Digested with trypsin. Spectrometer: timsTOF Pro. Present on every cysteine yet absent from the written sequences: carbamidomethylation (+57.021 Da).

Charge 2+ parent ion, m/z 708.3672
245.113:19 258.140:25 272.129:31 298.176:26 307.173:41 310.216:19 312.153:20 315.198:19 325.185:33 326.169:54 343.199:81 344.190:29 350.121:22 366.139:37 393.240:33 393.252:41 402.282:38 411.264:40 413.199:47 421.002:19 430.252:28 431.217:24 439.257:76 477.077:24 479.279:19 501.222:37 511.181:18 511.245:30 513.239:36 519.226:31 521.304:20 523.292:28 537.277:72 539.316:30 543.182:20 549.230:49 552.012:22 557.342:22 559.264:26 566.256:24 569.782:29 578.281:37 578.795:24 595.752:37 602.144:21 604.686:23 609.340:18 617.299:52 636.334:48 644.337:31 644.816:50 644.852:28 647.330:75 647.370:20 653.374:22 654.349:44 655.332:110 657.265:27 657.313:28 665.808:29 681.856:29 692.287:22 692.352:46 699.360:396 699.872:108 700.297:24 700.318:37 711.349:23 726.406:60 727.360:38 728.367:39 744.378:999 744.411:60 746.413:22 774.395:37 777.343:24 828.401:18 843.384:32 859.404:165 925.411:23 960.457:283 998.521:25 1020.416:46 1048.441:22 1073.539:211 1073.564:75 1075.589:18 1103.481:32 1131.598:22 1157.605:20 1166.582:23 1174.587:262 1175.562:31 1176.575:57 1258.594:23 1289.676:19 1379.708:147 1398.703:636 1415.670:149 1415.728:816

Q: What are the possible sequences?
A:
#1 QLTLTDPSCRPK, probability 99%

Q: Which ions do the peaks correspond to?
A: 315.198 a3, 325.185 b3-H2O, 326.169 b3-NH3, 343.199 b3, 439.257 b4-NH3, 501.222 int PSCR, 537.277 y9^2, 539.316 b5-H2O, 578.281 b10-NH3^2, 578.795 y10-H2O^2, 644.337 y11^2, 647.330 y5, 654.349 b6-H2O, 655.332 b6-NH3, 699.360 precursor-H2O^2, 727.360 y6-NH3, 744.378 y6, 859.404 y7, 960.457 y8, 1073.539 y9, 1174.587 y10, 1415.728 precursor

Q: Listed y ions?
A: y5, y6, y7, y8, y9, y10 and y11.

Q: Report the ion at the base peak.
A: m/z 744.378 corresponds to y6, i.e. the last 6 residues (PSCRPK), charge 1+.

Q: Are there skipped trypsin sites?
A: No missed sites.

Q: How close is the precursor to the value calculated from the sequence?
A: Calculation gives m/z 708.3692, hence an error of -2.8 ppm.